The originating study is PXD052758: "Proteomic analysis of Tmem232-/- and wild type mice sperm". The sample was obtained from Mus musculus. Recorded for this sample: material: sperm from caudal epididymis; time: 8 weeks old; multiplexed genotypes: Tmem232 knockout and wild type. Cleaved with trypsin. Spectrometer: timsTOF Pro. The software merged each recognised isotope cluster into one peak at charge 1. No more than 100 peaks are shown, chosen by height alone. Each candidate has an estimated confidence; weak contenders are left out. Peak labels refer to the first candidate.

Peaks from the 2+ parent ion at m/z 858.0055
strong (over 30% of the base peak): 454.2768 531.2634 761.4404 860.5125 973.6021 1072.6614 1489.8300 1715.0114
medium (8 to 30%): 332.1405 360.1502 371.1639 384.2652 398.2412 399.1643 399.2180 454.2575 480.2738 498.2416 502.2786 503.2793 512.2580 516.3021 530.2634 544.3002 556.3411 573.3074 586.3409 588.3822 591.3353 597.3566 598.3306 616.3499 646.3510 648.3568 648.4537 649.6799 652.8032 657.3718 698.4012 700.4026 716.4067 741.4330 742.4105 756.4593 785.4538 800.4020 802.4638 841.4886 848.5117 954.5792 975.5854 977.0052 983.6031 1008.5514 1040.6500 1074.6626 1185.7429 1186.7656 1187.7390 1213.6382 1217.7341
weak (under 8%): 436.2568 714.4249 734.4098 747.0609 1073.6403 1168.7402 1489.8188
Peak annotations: 454.2768 y4, 591.3353 y5, 648.3568 y6, 761.4404 y7, 860.5125 y8, 973.6021 y9, 1072.6614 y10, 1185.7429 y11, 716.4067 y13(2+), 399.2180 b4, 530.2634 b5, 742.4105 b7, 954.5792 b9, 512.2580 b5-18, 714.4249 a7, 1715.0114 parent
Assignment: LLGN[Deamidated]MIVIVLGHHLGK
Posterior probability: 0.95
Modifications: deamidation on N4 | Formula: C79H135N21O19S | Theoretical neutral mass: 1713.9964 Da | Precursor error: +0.0 ppm | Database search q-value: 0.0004